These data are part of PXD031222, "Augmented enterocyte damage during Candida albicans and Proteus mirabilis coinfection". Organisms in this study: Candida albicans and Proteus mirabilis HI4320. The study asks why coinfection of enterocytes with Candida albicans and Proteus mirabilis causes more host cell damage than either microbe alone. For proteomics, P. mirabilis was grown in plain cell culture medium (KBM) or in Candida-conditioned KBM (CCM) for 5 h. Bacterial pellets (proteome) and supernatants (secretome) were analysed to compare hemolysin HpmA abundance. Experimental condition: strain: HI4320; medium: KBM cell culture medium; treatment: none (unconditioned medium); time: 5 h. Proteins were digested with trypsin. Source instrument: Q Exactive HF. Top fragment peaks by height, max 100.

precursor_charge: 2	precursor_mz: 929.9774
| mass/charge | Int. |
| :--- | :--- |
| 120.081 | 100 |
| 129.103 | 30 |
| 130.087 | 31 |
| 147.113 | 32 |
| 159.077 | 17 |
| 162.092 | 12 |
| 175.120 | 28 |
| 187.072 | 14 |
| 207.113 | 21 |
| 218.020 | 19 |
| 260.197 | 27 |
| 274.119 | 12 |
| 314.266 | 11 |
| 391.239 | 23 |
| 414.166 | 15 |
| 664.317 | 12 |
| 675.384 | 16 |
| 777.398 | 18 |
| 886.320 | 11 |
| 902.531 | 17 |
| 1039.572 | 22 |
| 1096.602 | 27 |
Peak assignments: 147.113: y1 +K; 260.197: y2 +L; 391.239: y3 +M; 675.384: y6 +GNL; 1039.572: y9 +HNL; 1096.602: y10 +G; 129.103: y1-H2O; 130.087: y1-NH3; 274.119: b3-H2O; 207.113: a2; 159.077: internal GT; 187.072: internal GE; 120.081: immonium F
Proposed sequence: FSGTGELAGHNLGNLMLK
How sure: 0.90
Molecular formula: C81H131N23O25S; Monoisotopic mass: 1857.9407 Da; Backbone bonds with an ion: 6 of 17; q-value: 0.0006; Neutral mass: 1857.940 Da; Stretches of unproven order: F1-A8, H10-L12, G13-L15